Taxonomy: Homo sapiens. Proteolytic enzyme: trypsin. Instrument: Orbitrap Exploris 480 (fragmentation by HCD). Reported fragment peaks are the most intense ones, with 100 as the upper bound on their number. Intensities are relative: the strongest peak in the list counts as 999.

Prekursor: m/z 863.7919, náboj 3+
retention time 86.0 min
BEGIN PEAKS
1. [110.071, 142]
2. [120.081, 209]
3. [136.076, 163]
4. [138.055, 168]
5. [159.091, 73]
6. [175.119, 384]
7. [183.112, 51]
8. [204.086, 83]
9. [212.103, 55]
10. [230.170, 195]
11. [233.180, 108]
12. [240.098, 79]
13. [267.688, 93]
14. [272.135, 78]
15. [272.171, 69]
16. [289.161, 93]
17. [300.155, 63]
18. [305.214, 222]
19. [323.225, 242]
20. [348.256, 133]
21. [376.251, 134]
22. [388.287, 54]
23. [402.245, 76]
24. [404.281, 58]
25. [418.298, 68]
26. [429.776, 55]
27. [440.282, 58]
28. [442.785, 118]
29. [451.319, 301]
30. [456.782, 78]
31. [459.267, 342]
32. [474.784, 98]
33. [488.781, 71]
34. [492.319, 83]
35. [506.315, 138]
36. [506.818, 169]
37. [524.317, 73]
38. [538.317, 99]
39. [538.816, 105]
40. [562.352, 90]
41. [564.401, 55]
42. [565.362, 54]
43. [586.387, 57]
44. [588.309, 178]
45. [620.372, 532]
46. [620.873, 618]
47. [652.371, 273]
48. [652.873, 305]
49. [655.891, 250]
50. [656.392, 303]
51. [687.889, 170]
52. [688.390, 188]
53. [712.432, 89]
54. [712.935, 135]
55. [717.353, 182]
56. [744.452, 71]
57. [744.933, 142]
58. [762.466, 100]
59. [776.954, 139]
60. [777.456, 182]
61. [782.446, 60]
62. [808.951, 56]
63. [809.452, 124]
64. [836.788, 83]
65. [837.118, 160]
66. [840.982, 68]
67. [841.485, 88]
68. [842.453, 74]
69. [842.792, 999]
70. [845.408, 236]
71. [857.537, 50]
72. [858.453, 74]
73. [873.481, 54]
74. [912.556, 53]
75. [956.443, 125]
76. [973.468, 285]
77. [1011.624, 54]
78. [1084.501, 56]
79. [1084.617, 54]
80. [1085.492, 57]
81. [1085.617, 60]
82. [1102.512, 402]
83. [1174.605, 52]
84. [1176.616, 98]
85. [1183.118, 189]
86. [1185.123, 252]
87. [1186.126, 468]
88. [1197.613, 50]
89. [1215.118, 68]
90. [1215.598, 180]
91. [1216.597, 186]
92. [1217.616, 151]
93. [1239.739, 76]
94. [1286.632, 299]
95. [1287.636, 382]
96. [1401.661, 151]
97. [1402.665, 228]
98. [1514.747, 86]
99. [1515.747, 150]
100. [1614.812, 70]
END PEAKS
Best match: [TMTpro]-RTPM[Oxidation]GIVLDALEQQEEGINR
Est. probability: 99%
Elemental formula: C103[13C]7H186N30[15N]2O37S | Monoisotopic mass: 2588.3553 Da | Backbone bonds with an ion: 14 of 19 | Organism: Homo sapiens | Precursor neutral mass: 2588.354 Da | Residues the ladder does not order: R1-I6
Ions assigned:
y(9): 1102.512
y(1): 175.119
y(11) 13C: 1287.636
y(4): 459.267
b(9)++ 13C: 652.873
y(11): 1286.632
y(8): 973.468
b(9)++: 652.371
y(7): 845.408
y(12) 13C: 1402.665
intact tag: 305.214
b(10)++ 13C: 688.390
y(10) 13C: 1216.597
y(6): 717.353
y(10): 1215.598
y(5): 588.309
b(10)++: 687.889
y(12): 1401.661
y(13) 13C: 1515.747
y(8)-NH3: 956.443
b(7)++ 13C: 538.816
b(7)++: 538.317
y(2): 289.161
y(13): 1514.747
y(2)-NH3: 272.135
b(9)-CH4SO: 1239.739
y(3): 402.245
parent-CH4SO+++: 842.453
b(6)++: 488.781
LDA internal: 300.155
y(9)-NH3: 1085.492
b(12)++: 808.951
y(9)-H2O: 1084.501
b(7)-CH4SO: 1011.624
b(6)-CH4SO: 912.556